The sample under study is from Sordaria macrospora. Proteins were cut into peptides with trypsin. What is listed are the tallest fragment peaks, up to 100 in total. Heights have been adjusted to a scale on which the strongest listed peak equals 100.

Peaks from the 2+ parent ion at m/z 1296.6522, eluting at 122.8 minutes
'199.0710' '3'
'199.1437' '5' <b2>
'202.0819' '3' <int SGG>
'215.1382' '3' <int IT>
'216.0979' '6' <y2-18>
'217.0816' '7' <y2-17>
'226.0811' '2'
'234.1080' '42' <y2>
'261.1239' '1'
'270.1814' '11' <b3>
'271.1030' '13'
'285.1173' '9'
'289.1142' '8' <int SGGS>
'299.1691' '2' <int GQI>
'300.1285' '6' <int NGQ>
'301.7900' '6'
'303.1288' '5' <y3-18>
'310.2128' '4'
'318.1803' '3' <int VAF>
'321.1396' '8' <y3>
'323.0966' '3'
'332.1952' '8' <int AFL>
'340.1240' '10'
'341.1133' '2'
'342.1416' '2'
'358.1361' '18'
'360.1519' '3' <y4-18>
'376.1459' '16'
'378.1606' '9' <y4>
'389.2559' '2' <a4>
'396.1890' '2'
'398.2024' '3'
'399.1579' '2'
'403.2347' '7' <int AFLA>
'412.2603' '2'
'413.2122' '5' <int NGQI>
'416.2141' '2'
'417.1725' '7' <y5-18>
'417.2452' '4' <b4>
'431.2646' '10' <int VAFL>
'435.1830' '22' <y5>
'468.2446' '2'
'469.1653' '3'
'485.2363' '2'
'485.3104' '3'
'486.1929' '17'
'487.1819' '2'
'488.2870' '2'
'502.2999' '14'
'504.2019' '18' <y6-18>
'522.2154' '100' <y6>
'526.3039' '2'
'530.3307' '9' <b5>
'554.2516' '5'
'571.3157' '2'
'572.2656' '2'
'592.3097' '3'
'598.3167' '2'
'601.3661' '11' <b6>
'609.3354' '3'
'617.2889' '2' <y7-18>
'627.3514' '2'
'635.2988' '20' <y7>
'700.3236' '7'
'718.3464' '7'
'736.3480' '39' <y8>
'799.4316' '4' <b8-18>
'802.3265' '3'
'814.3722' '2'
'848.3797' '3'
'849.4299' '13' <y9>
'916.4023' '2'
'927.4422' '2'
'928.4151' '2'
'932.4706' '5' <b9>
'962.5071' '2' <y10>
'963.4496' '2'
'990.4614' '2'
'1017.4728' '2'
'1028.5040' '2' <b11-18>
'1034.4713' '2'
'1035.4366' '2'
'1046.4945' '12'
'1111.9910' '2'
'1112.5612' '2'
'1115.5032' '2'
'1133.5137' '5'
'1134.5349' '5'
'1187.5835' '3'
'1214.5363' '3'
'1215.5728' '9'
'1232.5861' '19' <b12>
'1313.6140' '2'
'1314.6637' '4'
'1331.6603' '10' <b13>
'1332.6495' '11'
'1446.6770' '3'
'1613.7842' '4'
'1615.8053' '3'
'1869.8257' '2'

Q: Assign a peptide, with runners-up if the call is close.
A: VVAFLASEDGGWVNGQIITISGGSSQ (0.99)